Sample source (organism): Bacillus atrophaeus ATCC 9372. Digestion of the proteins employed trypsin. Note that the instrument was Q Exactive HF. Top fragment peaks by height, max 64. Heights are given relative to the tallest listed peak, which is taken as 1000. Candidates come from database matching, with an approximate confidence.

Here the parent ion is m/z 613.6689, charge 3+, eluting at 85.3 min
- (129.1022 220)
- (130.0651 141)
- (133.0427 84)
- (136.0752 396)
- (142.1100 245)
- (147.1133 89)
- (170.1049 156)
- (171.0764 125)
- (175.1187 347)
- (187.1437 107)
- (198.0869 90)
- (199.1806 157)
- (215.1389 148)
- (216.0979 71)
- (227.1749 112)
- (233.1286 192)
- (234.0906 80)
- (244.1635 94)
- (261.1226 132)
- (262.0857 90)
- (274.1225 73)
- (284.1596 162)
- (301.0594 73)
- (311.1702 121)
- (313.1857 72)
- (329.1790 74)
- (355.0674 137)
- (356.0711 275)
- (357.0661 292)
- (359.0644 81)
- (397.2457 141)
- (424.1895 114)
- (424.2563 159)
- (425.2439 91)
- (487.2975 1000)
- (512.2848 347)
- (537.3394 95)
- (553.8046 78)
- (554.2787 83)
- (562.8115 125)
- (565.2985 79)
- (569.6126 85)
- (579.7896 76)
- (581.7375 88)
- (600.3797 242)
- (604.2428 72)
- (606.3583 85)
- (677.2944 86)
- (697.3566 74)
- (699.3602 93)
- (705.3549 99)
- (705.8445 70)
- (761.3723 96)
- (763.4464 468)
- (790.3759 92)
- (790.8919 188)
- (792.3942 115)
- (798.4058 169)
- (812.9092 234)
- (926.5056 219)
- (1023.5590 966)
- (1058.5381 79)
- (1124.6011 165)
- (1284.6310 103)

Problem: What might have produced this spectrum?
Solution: QSIIIC[+57.0215]TPYYIPSKR (very high, 99%)

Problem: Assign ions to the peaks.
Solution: imm C(cam) = 133.0427, imm Y = 136.0752, y1 = 175.1187, b2-H2O = 198.0869, internal II-CO = 199.1806, b2 = 216.0979, internal II = 227.1749, internal PY-CO = 233.1286, internal C[+57.0215]T-CO = 234.0906, internal PY = 261.1226, internal C[+57.0215]T = 262.0857, internal IC[+57.0215] = 274.1225, b3-H2O = 311.1702, internal PSK = 313.1857, b3 = 329.1790, b4-H2O = 424.2563, b4-NH3 = 425.2439, y4 = 487.2975, y8++ = 512.2848, b5-H2O = 537.3394, y9-H2O++ = 553.8046, y9++ = 562.8115, y5 = 600.3797, b6-H2O = 697.3566, y11++ = 699.3602, y6 = 763.4464, b7-H2O = 798.4058, y7 = 926.5056, y8 = 1023.5590, b9-H2O = 1058.5381, y9 = 1124.6011, y10 = 1284.6310

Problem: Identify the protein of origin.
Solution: Cardiolipin synthase (BATR1942_16555, A0ABM5M1Y3), residues 248 to 262.

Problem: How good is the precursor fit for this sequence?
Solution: From the calculated m/z, 613.6660, an error of +4.8 ppm follows.